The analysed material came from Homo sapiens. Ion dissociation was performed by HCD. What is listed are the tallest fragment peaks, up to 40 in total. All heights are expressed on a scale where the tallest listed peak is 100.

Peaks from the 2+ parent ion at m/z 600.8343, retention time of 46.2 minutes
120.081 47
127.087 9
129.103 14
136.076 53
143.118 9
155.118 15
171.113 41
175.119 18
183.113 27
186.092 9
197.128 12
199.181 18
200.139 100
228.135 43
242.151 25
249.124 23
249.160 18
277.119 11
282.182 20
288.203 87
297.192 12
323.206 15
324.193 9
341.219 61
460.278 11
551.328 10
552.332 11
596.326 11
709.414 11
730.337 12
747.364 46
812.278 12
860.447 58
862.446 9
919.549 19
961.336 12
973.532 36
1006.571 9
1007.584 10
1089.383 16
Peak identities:
175.119,y_1
200.139,a_2
228.135,b_2
288.203,y_2
323.206,b_3-H2O
324.193,b_3-NH3
341.219,b_3
730.337,y_6-NH3
747.364,y_6
860.447,y_7
973.532,y_8
Match: NLLLNTEDLR, confident
PTMs: none; Protein match: Ribokinase (RBKS, Q9H477); Observed mass: 1199.654 Da; Residues the ladder does not order: N1-L2, N5-D8